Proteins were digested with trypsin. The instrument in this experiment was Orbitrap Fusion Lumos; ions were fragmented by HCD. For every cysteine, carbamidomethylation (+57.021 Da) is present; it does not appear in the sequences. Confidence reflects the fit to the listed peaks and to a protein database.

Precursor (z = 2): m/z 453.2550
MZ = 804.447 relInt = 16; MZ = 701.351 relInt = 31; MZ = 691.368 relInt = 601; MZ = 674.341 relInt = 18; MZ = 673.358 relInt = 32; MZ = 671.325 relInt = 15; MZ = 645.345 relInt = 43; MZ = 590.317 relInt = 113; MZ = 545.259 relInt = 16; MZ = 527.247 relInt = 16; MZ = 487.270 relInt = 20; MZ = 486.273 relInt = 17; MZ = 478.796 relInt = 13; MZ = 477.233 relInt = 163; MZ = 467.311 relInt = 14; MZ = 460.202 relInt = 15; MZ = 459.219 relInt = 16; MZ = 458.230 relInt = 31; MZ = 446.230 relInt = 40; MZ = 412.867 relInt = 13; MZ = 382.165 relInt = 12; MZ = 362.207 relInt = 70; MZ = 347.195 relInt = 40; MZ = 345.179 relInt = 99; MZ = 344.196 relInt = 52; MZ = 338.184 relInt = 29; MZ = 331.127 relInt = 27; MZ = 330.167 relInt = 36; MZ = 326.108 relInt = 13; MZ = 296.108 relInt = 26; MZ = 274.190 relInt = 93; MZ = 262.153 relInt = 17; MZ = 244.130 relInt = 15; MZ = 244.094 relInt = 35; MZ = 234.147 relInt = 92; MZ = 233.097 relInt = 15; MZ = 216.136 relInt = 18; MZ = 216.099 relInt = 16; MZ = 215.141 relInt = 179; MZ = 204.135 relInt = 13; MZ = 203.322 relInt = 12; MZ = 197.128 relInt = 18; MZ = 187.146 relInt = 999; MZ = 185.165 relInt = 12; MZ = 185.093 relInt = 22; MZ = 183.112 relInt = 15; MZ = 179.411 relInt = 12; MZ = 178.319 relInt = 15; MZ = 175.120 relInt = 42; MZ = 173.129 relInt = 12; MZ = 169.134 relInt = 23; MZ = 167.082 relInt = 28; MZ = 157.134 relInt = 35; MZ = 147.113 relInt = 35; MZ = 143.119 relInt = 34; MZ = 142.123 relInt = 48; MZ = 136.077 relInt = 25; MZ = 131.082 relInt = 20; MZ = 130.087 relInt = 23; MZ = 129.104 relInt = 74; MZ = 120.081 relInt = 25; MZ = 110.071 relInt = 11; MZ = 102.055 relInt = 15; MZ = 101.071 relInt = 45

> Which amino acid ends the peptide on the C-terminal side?
Lysine (K)

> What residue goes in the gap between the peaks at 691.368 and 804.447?
The residue mass of leucine or isoleucine (L/I) is 113.084, which matches the gap of 113.079.

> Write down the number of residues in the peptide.
Residue count: 8.

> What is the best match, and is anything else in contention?
TITLDQSK
Match probability: 99%

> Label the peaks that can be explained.
Q immonium = 101.071; y1-H2O = 129.104; y1-NH3 = 130.087; y1 = 147.113; a2 = 187.146; b2-H2O = 197.128; b2 = 215.141; internal QS = 216.099; y2-H2O = 216.136; y2 = 234.147; internal DQ = 244.094; internal TLD = 330.167; internal DQS = 331.127; y3-H2O = 344.196; y3-NH3 = 345.179; y3 = 362.207; internal TLDQ = 458.230; y4-H2O = 459.219; y4-NH3 = 460.202; y4 = 477.233; y5 = 590.317; y6-H2O = 673.358; y6-NH3 = 674.341; y6 = 691.368; y7 = 804.447

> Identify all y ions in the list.
y1, y2, y3, y4, y5, y6 and y7.

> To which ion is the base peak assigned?
It is a2 at m/z 187.146: the first 2 residues (TI), charge 1+, minus CO.